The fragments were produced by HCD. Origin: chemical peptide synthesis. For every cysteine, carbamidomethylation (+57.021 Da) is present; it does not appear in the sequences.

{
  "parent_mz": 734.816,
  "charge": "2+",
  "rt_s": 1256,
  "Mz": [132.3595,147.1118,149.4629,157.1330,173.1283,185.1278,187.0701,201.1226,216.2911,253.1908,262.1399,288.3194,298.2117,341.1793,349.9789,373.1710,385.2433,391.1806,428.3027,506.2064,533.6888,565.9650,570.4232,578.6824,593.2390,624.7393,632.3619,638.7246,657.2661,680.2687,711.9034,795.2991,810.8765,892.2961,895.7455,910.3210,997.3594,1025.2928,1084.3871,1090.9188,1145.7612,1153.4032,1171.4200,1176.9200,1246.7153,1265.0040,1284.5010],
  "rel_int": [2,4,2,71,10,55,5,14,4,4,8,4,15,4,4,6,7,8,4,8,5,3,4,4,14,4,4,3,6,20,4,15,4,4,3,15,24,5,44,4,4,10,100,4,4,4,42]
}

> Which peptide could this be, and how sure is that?
AIISSSDDSSDEDK (0.99)

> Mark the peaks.
147.1118  y1+
157.1330  a2+
173.1283  internal-IS-CO
185.1278  b2+
201.1226  internal-IS
262.1399  y2+
298.2117  b3+
373.1710  y3-H2O+
385.2433  b4+
391.1806  y3+
506.2064  y4+
533.6888  y10-H2O++
593.2390  y5+
680.2687  y6+
795.2991  y7+
910.3210  y8+
997.3594  y9+
1084.3871  y10+
1153.4032  y11-H2O+
1171.4200  y11+
1284.5010  y12+

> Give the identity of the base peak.
The peak at m/z 1171.4200 comes from y11+, that is, the last 11 residues (SSSDDSSDEDK), charge 1+.